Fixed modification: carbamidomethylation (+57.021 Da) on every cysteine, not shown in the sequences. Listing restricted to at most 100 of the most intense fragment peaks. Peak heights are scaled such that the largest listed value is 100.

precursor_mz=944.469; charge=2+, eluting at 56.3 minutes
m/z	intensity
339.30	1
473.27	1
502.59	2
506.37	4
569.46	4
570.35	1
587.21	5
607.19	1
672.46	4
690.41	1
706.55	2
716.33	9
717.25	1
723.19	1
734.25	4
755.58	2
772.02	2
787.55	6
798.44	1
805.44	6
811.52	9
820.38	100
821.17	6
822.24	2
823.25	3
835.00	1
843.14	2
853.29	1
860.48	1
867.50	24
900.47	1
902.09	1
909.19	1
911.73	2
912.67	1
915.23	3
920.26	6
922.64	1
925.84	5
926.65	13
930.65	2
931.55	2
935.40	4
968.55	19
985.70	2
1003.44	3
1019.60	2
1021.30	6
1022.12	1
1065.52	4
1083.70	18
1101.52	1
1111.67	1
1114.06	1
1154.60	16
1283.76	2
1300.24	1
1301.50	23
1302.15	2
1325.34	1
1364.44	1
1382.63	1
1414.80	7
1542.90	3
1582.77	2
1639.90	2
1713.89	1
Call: FTPQIFADTPYTSLMR, 99%
PTMs: none | Formula: C87H130N20O25S | Monoisotopic mass: 1886.9237 Da | Share of listed intensity explained: 77% | Cleavages seen: 9 of 15 | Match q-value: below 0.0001 | Order taken from the database: F1-T2, P10-T12, S13-R16
Marked peaks: y4 at 506.37, b5-H2O at 569.46, b5 at 587.21, b6-H2O at 716.33, b6 at 734.25, b7-H2O at 787.55, b7 at 805.44, y14-H2O(2+) at 811.52, y14(2+) at 820.38, y7 at 867.50, b8 at 920.26, precursor-H2O(2+) at 935.40, y8 at 968.55, b9-H2O at 1003.44, b9 at 1021.30, b9 isotope at 1022.12, y9-H2O at 1065.52, y9 at 1083.70, y10 at 1154.60, y11-H2O at 1283.76, y11 at 1301.50, y12 at 1414.80, y13 at 1542.90

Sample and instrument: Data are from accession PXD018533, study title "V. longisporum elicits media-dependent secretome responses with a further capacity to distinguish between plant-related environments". Species: Verticillium longisporum. Recorded for this sample: strain: Vl43; material: culture supernatant (exoproteome); medium: simulated xylem medium; time: 4 days in test medium after 4 days pre-culture. The digestion used trypsin. The instrument in this experiment was LTQ Orbitrap Velos; ions were fragmented by CID. Fragment m/z values are accurate only to about 0.5.